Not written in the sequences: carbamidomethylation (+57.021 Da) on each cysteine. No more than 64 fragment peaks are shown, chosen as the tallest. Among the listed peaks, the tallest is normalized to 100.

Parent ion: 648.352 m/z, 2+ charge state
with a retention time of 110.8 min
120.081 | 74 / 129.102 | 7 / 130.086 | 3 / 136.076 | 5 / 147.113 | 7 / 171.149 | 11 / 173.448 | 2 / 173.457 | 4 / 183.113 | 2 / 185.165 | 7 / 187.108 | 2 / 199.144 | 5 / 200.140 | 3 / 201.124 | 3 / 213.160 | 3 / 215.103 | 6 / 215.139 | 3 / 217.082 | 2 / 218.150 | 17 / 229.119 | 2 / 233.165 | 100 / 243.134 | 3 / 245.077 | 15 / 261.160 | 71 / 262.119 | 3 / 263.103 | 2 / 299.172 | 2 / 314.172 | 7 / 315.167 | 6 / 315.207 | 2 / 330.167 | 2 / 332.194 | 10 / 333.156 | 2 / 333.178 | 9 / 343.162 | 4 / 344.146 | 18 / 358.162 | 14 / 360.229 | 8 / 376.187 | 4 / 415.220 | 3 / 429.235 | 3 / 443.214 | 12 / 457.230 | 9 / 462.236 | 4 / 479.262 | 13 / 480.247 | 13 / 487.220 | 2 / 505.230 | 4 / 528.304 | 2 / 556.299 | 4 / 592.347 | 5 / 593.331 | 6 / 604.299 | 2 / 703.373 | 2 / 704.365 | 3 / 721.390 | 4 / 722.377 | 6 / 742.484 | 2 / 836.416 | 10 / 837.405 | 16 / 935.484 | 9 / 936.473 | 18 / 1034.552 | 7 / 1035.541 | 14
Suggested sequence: FLVVDEIFN[+0.9840]AK (good)
Elemental formula: C62H94N12O18
Theoretical neutral mass: 1294.6809 Da
Explained intensity: 83%
Bonds covered: 9 of 10
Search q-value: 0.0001
Protein: Autotransporter beta-domain protein (HMPREF0397_1159, D5RD74)
Residues: 2163-2173
Species: Fusobacterium nucleatum
Observed mass: 1294.689 Da
Order taken from the database: F1-L2
Peaks accounted for: 233.165 a2, 120.081 imm(F), 261.160 b2, 344.146 int VDE, 936.473 y8, 218.150 y2, 837.405 y7, 245.077 int DE, 358.162 int DEI, 1035.541 y9, 480.247 y4, 443.214 int VVDE, 171.149 int VV-CO, 457.230 int VDEI, 333.178 y3, 360.229 b3, 314.172 int VVD, 147.113 y1, 129.102 y1-H2O, 185.165 int LV-CO, 593.331 y5, 722.377 y6, 315.167 y3-H2O, 215.103 int VD, 199.144 int VV, 505.230 int DEIF, 376.187 int IFN[+0.9840], 462.236 y4-H2O, 243.134 int EI, 201.124 y2-NH3, 213.160 int LV, 200.140 y2-H2O, 130.086 y1-NH3, 215.139 int EI-CO, 704.365 y6-H2O, 263.103 int FN[+0.9840], 187.108 int VD-CO, 703.373 b6, 217.082 int DE-CO

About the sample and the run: Derived from Fusobacterium nucleatum subsp. nucleatum ATCC 23726. Conditions of this sample: strain: ATCC 23726; material: cells; genome: NZ_CP028109.1. The enzyme used for digestion was trypsin. The instrument was Orbitrap Fusion, and the fragmentation method was HCD.